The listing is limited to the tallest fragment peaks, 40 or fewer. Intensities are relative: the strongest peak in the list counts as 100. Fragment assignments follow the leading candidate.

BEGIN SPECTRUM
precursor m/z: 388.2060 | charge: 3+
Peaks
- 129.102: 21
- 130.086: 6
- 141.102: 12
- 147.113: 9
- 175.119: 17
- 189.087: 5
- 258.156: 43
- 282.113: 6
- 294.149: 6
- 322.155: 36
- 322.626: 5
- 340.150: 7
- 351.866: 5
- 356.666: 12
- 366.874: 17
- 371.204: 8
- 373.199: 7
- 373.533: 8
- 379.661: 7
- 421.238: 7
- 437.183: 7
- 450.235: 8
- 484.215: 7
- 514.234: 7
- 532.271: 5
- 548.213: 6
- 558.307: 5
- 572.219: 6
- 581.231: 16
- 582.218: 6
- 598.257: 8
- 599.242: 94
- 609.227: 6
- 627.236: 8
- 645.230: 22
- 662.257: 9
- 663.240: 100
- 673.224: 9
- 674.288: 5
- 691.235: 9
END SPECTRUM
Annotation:
129.102 → y1-H2O
130.086 → y1-NH3
147.113 → y1
294.149 → y2
366.874 → p-CH4SO³⁺
450.235 → y4-CH4SO
514.234 → y4
532.271 → y8²⁺
Sequences that fit:
  VKNIH(cam)GYM(ox)K 20%
  VK(cam)NIHGYM(ox)K 15%
Measured neutral mass: 1161.596 Da

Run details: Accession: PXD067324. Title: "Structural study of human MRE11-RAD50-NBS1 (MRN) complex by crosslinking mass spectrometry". Material from Homo sapiens was analysed. The sample: material: purified recombinant MRN complex with ATM and DNA; strain: Expi293F (expression host); treatment: BS3 crosslinking with 80 bp dsDNA, ATP and ATM; extract: in-gel trypsin digest. Peptides were generated by digestion with trypsin. Instrument used: Orbitrap Exploris 480. Note that fragments of known charge are reported as if singly charged.